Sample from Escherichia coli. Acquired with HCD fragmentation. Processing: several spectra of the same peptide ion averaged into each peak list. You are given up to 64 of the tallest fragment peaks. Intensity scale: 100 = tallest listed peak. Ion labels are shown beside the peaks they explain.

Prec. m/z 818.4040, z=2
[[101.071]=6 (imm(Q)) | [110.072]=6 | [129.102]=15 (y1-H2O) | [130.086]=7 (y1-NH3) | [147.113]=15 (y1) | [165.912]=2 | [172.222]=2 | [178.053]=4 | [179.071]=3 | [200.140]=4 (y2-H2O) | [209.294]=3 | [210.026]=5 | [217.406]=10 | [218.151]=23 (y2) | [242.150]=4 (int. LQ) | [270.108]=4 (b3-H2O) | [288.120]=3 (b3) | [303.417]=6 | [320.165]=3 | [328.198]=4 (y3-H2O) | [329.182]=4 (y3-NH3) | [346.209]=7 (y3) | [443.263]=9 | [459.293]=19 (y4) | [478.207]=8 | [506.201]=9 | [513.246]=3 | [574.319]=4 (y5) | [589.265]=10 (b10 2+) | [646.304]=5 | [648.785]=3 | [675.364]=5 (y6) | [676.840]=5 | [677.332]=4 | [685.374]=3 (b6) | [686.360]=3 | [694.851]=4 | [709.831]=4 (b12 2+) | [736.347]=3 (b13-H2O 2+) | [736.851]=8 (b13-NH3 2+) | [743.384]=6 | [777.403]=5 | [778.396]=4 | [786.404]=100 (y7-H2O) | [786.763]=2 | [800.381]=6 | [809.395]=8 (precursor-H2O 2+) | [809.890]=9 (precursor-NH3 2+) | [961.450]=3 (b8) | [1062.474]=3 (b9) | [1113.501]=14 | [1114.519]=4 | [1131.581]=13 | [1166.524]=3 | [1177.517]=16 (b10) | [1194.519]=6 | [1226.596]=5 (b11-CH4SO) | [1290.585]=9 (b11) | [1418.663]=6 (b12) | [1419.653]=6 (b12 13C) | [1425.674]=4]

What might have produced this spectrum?
ASELQRM(ox)ETDLQAK
Estimated confidence: 99%
Not ruled out: nothing close

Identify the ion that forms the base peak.
m/z 786.404 is y7-H2O: the last 7 residues (ETDLQAK), charge 1+ after loss of water.

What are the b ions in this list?
b3, b6, b8, b9, b10, b11 and b12.

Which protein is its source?
Chaperone protein Skp (skp, P0AEU7), residues 54 to 67.

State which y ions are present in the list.
y1, y2, y3, y4, y5 and y6.